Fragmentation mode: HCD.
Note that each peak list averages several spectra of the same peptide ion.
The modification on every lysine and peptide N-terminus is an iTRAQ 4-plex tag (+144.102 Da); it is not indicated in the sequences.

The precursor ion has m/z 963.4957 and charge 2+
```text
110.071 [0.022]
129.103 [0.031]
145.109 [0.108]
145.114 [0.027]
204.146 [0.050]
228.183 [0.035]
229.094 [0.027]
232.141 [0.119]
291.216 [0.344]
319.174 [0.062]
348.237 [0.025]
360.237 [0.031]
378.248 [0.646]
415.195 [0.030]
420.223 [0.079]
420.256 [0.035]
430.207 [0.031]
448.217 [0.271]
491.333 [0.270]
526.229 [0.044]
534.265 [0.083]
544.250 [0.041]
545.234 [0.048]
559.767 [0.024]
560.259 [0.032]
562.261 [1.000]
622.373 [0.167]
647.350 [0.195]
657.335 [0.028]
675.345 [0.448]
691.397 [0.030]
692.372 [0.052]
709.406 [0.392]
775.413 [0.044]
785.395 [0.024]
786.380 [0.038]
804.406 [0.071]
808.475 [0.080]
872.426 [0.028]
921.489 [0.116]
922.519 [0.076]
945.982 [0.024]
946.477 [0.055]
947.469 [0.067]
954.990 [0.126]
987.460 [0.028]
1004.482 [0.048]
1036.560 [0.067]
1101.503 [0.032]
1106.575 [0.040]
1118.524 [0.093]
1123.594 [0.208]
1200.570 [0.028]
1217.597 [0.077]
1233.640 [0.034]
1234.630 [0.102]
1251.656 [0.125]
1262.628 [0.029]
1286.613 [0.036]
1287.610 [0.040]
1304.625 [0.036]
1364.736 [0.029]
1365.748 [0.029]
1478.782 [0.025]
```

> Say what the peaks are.
y1: 291.216
y2: 378.248
y3: 491.333
y4: 622.373
y5: 709.406
y6: 808.475
y7: 922.519
y8: 1036.560
y9: 1123.594
y10: 1251.656
y11: 1364.736
y12: 1478.782
b1: 232.141
b2: 319.174
b3: 448.217
b4: 562.261
b5: 675.345
b8: 1004.482
b9: 1118.524
b10: 1217.597
b11: 1304.625
y2-H2O: 360.237
y5-H2O: 691.397
y9-NH3: 1106.575
y10-H2O: 1233.640
y10-NH3: 1234.630
b3-H2O: 430.207
b4-H2O: 544.250
b4-NH3: 545.234
b5-H2O: 657.335
b6-H2O: 785.395
b6-NH3: 786.380
b7-H2O: 872.426
b8-NH3: 987.460
b9-NH3: 1101.503
b10-NH3: 1200.570
b11-H2O: 1286.613
a1: 204.146
a3: 420.223
a4: 534.265
a5: 647.350
prec-NH3^2: 954.990
internal NN: 229.094
internal SNNV: 415.195
whole tag: 145.109
b11-H2O+i: 1287.610
y11+i: 1365.748

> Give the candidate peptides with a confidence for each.
  SSENIQSNNVSMISK [0.99]

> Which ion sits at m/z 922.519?
That's y7 at m/z 922.519, in other words the last 7 residues (NVSMISK), charge 1+.